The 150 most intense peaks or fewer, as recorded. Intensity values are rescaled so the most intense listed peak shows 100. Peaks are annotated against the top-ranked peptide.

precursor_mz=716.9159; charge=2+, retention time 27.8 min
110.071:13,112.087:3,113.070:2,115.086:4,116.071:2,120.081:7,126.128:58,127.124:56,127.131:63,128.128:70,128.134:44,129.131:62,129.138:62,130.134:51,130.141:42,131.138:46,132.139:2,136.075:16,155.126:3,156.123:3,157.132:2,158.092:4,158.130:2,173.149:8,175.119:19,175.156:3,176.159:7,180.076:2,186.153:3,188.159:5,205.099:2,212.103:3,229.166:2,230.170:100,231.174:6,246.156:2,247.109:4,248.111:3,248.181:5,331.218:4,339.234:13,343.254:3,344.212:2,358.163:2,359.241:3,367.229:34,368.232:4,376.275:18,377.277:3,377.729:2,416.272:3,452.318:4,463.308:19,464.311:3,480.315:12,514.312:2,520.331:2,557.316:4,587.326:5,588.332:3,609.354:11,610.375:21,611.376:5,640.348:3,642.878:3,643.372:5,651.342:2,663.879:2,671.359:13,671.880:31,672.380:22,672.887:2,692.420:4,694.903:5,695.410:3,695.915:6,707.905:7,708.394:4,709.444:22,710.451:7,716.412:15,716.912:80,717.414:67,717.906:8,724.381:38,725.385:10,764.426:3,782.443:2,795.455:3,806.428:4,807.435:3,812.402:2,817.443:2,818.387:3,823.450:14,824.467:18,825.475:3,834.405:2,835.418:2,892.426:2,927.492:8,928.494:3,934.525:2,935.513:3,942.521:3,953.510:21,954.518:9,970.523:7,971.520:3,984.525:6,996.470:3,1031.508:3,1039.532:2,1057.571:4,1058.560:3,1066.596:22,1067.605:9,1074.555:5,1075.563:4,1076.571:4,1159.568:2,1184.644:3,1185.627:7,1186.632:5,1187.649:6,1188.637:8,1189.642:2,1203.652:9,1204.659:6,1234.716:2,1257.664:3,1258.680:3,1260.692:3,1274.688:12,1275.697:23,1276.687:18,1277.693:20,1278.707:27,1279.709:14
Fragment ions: 376.275 = y1, 463.308 = y2, 610.375 = y3, 709.444 = y4, 824.467 = y5, 953.510 = y6, 1066.596 = y7, 367.229 = b1, 480.315 = b2, 609.354 = b3, 724.381 = b4, 823.450 = b5, 970.523 = b6, 692.420 = y4-NH3, 1039.532 = b7-H2O, 339.234 = a1, 452.318 = a2, 795.455 = a5, 942.521 = a6, 707.905 = precursor-H2O++, 708.394 = precursor-NH3++, 716.912 = precursor++, 358.163 = int(LED), 110.071 = H immonium, 120.081 = F immonium, 230.170 = cleaved tag, 126.128 = reporter ion, 127.124 = reporter ion, 127.131 = reporter ion, 128.128 = reporter ion, 128.134 = reporter ion, 129.131 = reporter ion, 129.138 = reporter ion, 130.134 = reporter ion, 130.141 = reporter ion, 131.138 = reporter ion, 132.139 = reporter ion M+1, 231.174 = cleaved tag M+1, 368.232 = b1 M+1, 377.277 = y1 M+1, 464.311 = y2 M+1, 611.376 = y3 M+1, 710.451 = y4 M+1, 717.414 = precursor++ M+1, 725.385 = b4 M+1, 825.475 = y5 M+1, 954.518 = y6 M+1, 971.520 = b6 M+1, 1067.605 = y7 M+1
Possible peptides:
* [TMT6plex]-HLEDVFSK[TMT6plex] (0.99)
Molecular formula: C60[13C]8H107N13[15N]2O18
Monoisotopic mass: 1431.8128 Da
Mass error: +3.1 ppm
Backbone bonds with an ion: 7 of 7
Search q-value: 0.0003
Protein: Beta-Ala-His dipeptidase (CNDP1, Q96KN2)
Residues: 393-400
Organism: Homo sapiens

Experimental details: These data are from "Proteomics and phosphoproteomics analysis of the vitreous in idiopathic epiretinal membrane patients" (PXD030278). In terms of species, the sample is from Homo sapiens. Recorded for this sample: material: vitreous humor. The protease used was trypsin. Acquired on Orbitrap Exploris 480 with HCD.